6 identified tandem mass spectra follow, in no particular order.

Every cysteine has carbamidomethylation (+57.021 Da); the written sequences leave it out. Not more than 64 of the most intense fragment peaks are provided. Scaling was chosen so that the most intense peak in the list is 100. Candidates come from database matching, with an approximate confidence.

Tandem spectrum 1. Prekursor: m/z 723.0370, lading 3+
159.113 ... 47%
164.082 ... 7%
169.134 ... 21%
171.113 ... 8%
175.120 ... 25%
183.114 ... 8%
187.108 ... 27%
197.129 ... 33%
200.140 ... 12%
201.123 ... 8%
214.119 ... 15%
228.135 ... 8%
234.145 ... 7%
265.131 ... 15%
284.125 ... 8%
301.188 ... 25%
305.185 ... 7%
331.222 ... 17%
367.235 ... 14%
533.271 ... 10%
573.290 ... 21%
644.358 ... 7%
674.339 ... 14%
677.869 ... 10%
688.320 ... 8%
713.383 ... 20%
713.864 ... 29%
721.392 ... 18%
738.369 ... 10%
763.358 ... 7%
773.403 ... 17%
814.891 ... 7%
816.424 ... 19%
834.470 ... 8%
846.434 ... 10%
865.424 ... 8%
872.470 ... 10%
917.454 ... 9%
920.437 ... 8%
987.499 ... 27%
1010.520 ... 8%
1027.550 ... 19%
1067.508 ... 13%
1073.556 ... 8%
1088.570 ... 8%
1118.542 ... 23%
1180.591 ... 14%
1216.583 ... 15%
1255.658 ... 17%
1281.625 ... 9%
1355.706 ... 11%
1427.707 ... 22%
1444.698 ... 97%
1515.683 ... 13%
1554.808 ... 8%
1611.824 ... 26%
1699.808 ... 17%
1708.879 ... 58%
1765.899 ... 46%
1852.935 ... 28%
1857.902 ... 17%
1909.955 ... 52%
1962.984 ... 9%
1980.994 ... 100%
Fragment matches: y20+ at 1980.994, y16+ at 1708.879, y19+ at 1909.955, a2+ at 159.113, y17+ at 1765.899, y18+ at 1852.935, b2+ at 187.108, y15+ at 1611.824, y1+ at 175.120, y13++ at 713.383, y9+ at 1027.550, y2+ at 331.222, y11+ at 1255.658, y12++ at 677.869, y16-NH3++ at 846.434, y20-H2O+ at 1962.984, internal VA at 171.113, y14+ at 1554.808, internal PGE at 284.125, y9-NH3+ at 1010.520, internal VAG at 228.135
Hits:
1. SVAGSGPGEAVVEPWGIAGDRR | 99%
Explained intensity: 45%
Bonds covered: 13 of 21
Species: Streptomyces rimosus

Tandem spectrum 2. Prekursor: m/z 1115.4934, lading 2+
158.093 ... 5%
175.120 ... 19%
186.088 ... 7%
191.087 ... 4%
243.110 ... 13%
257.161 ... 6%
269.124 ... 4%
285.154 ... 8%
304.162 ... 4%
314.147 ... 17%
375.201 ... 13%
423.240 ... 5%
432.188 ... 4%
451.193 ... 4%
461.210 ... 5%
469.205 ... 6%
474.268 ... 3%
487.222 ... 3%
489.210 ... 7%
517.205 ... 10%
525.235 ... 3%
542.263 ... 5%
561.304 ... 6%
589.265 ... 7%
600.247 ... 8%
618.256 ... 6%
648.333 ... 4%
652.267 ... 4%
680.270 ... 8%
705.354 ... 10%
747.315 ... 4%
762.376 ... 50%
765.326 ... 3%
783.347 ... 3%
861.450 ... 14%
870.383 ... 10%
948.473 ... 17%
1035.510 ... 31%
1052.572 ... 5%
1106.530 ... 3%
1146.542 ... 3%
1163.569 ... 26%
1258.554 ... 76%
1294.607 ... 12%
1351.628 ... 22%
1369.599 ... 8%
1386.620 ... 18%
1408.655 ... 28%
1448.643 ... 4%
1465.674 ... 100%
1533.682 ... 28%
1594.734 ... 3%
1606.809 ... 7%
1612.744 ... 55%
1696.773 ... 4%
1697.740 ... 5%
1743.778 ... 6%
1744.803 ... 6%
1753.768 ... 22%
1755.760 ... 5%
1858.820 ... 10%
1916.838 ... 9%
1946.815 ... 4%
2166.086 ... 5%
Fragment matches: y16+ at 1465.674, y17+ at 1612.744, y8+ at 762.376, y11+ at 1035.510, y15+ at 1408.655, y12+ at 1163.569, y14+ at 1351.628, y1+ at 175.120, y10+ at 948.473, y9+ at 861.450, y3+ at 375.201, y13+ at 1294.607, y7+ at 705.354, y19+ at 1858.820, b4+ at 285.154, b7-H2O+ at 600.247, y5+ at 561.304, y18+ at 1743.778, b7+ at 618.256, b6-H2O+ at 469.205, a4+ at 257.161, y1-NH3+ at 158.093, y16-NH3+ at 1448.643, y2+ at 304.162, b8-H2O+ at 747.315, y6+ at 648.333, b6+ at 487.222, y12-NH3+ at 1146.542, y4+ at 474.268, y17-H2O+ at 1594.734, b8+ at 765.326
Hits:
1. GGGLSDMFGGGMQSSVGGSSVAER | 99%
Explained intensity: 60%
Bonds covered: 20 of 23
Species: Streptomyces rimosus

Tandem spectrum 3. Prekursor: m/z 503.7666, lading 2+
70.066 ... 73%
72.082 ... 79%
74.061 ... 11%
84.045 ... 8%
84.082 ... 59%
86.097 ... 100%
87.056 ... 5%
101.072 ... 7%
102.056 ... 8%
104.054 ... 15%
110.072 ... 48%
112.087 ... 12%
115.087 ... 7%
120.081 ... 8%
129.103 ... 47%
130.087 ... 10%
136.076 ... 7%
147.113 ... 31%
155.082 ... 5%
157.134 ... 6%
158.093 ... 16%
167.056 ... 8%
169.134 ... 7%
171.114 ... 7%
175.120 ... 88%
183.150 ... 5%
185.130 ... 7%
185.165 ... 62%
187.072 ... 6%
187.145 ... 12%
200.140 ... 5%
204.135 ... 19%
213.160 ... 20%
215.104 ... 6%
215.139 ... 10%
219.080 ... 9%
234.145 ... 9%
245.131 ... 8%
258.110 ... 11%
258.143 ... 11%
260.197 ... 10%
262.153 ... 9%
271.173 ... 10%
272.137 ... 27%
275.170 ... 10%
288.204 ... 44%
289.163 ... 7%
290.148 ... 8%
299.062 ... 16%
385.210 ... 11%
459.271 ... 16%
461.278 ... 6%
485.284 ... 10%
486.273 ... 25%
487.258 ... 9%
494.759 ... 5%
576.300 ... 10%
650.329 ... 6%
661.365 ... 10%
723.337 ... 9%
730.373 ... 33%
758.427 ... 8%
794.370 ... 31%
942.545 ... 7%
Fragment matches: imm(L/I) at 86.097, imm(V) at 72.082, a2+ at 185.165, imm(K-NH3) at 84.082, y1-H2O+ at 129.103, y7-CH4SO+ at 730.373, y7+ at 794.370, y1+ at 147.113, b2+ at 213.160, imm(M) at 104.054, y2-NH3+ at 258.143, y1-NH3+ at 130.087, y2+ at 275.170, y5+ at 576.300, y6+ at 723.337, imm(Q-NH3) at 84.045, imm(Q) at 101.072, y4+ at 461.278, precursor-H2O++ at 494.759
Hits:
1. VLAM[Oxidation]DSVQK | 99%
Explained intensity: 46%
Bonds covered: 6 of 8
Species: Streptomyces rimosus

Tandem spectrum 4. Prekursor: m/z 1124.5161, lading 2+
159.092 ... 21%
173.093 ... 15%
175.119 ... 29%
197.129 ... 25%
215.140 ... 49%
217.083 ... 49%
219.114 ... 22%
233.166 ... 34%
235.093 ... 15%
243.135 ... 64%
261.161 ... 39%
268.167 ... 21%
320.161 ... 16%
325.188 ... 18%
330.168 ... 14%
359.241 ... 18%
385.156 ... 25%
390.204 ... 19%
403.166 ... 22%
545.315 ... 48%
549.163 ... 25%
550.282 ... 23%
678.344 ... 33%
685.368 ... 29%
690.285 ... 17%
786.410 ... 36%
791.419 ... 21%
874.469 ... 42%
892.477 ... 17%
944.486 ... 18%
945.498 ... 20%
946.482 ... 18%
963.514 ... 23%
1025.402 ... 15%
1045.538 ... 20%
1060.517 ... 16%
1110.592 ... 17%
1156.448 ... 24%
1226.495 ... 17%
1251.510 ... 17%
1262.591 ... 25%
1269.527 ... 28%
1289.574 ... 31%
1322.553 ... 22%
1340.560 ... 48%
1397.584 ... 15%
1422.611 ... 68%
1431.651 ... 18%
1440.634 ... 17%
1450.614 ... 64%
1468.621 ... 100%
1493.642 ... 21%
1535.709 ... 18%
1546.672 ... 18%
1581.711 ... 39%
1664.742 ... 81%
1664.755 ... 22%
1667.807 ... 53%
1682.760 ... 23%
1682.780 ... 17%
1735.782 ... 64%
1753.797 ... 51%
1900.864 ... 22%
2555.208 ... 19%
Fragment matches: b14+ at 1468.621, b16-H2O+ at 1664.742, b17-H2O+ at 1735.782, b2+ at 243.135, b14-H2O+ at 1450.614, b17+ at 1753.797, a2+ at 215.140, y2-H2O+ at 217.083, b12+ at 1340.560, b15+ at 1581.711, internal FL at 261.161, internal FL-CO at 233.166, b11+ at 1269.527, b3-H2O+ at 385.156, b10+ at 1156.448, b16+ at 1682.760, internal PHMLA at 550.282, b18+ at 1900.864, b12-H2O+ at 1322.553, b3+ at 403.166, internal AF at 219.114, internal FLE at 390.204, a14+ at 1440.634, b11-H2O+ at 1251.510, b13-H2O++ at 690.285, internal TAF at 320.161, internal TA at 173.093, b9+ at 1025.402, y2+ at 235.093, b13+ at 1397.584, y3-H2O+ at 330.168
Hits:
1. ELCGSEDPHMLAGALTAFLES | 99%
Explained intensity: 56%
Bonds covered: 13 of 20
Species: Streptomyces rimosus

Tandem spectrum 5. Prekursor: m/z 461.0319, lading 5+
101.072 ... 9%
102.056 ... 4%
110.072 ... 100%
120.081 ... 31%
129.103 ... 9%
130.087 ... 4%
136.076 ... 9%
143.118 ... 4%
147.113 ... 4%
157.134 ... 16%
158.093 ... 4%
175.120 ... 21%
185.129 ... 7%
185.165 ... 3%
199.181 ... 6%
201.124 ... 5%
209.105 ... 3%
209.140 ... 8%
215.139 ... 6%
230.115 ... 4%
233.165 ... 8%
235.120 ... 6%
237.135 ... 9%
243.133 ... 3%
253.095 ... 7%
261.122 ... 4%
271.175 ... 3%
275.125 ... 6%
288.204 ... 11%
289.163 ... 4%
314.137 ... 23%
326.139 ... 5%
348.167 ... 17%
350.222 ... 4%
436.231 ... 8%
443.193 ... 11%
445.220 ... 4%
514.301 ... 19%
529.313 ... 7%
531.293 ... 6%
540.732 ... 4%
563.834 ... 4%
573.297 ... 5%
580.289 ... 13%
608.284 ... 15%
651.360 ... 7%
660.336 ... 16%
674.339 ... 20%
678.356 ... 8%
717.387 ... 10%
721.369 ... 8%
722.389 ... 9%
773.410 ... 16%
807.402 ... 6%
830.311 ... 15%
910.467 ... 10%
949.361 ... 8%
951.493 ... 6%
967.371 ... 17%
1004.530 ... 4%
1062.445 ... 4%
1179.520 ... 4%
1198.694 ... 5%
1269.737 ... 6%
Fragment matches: imm(H) at 110.072, imm(F) at 120.081, y1+ at 175.120, y5+ at 674.339, b8+ at 967.371, y6+ at 773.410, y7+ at 910.467, internal VH at 237.135, b8-H2O+ at 949.361, internal VH-CO at 209.140, y3+ at 436.231, b2+ at 235.120, internal VT at 201.124, y4+ at 573.297, internal LVH at 350.222, y1-NH3+ at 158.093, b10+ at 1179.520, b9-H2O+ at 1062.445, b9++ at 540.732, y2+ at 289.163
Hits:
1. HPCADRDDLVLVHVTHFNR | 99%
Explained intensity: 45%
Bonds covered: 11 of 18
Species: Streptomyces rimosus

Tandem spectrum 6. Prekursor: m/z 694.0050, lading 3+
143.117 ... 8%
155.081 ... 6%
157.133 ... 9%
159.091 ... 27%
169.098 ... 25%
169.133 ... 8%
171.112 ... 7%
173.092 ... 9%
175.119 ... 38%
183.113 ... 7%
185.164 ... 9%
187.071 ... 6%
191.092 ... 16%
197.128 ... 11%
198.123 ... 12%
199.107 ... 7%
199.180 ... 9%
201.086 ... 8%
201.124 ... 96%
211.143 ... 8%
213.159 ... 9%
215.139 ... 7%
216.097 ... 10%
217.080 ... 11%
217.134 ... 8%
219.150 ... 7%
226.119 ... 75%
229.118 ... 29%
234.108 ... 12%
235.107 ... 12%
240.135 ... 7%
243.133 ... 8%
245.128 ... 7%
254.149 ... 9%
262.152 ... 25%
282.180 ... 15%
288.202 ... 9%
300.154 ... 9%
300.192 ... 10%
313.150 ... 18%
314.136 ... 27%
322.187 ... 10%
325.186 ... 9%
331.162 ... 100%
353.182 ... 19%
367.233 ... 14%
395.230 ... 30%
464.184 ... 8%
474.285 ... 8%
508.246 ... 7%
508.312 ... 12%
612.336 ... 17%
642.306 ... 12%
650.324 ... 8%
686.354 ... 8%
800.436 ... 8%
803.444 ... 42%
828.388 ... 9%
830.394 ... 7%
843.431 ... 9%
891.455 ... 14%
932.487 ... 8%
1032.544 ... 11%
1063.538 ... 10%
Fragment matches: y3+ at 331.162, a2+ at 201.124, b2+ at 229.118, y3-NH3+ at 314.136, imm(W) at 159.091, y3-H2O+ at 313.150, y6+ at 612.336, internal PAL at 282.180, y2+ at 234.108, b6+ at 642.306, y2-NH3+ at 217.080, y2-H2O+ at 216.097, b7+ at 828.388, internal LEG at 300.154, internal APA at 240.135
Hits:
1. DLEGNLWTFGTYAPALPQS | 90%
Explained intensity: 39%
Bonds covered: 6 of 18
Species: Streptomyces rimosus

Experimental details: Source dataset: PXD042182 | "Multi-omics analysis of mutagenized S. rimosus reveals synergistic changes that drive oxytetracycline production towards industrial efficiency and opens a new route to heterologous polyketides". Taxon: Streptomyces rimosus subsp. rimosus. Glass-bead lysis in ammonium bicarbonate, trifluoroethanol, DTT/iodoacetamide, trypsin digestion, SepPak cleanup; nanoLC C18 67 min gradient on Q Exactive Plus, data-dependent top 10 HCD; MaxQuant label-free quantification. The proteins had been digested by trypsin. Fragments with a clear isotope pattern were recalculated as singly charged ions.